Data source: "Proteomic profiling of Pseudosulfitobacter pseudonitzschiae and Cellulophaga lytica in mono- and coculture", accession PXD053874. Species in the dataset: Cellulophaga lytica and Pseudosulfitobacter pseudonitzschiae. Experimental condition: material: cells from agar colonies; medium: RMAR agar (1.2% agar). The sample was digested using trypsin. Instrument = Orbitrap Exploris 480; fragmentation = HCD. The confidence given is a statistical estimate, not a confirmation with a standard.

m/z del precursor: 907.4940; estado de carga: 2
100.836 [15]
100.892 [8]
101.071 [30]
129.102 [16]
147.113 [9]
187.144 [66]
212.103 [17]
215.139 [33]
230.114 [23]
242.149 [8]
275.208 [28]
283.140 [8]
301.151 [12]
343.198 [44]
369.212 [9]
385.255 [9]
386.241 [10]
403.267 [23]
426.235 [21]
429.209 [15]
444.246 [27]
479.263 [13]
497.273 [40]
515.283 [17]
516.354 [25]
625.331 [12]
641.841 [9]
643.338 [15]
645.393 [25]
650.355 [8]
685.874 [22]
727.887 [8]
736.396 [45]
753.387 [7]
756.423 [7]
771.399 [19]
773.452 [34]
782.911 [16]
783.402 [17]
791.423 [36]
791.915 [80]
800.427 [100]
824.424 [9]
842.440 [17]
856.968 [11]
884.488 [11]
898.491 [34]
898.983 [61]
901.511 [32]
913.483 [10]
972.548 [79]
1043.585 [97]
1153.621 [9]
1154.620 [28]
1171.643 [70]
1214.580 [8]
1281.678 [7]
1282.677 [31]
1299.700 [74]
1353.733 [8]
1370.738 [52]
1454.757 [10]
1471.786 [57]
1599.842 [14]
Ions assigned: y14²⁺ 800.427, y9 1043.585, y14-NH3²⁺ 791.915, y8 972.548, y11 1299.700, y10 1171.643, a2 187.144, precursor-NH3²⁺ 898.983, y13 1471.786, y12 1370.738, y13²⁺ 736.396, b3 343.198, b5-H2O 497.273, y14-H2O²⁺ 791.423, y6 773.452, precursor-H2O²⁺ 898.491, b2 215.139, y7 901.511, y11-NH3 1282.677, Q immonium 101.071, y2 275.208, y10-NH3 1154.620, b4 444.246, y4 516.354, y5 645.393, y3 403.267, QT internal 230.114, y12²⁺ 685.874, b4-H2O 426.235, b7 771.399, b8 842.440, b5 515.283, QT-H2O internal 212.103, y1-H2O 129.102, b6 643.338, QTAQ internal 429.209, y14 1599.842, b6-H2O 625.331, QTA internal 301.151, y15²⁺ 856.968, y7-NH3 884.488, y3-NH3 386.241, b9 913.483, y13-NH3 1454.757, y1 147.113, y11-NH3²⁺ 641.841, y3-H2O 385.255, b8-H2O 824.424, y11²⁺ 650.355, y13-NH3²⁺ 727.887, QTA-H2O internal 283.140, IQ internal 242.149, b7-H2O 753.387, y6-NH3 756.423
Plausible peptides:
1) TIQTAQQAAQQELQKK: 99%
Mods: none; Molecular formula: C76H132N24O27; Precursor error: +2.2 ppm; Share of listed intensity explained: 94%; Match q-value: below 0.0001; Source protein: Outer membrane chaperone Skp (OmpH) (Celly_1948, F0RD69); Position in protein: 99-114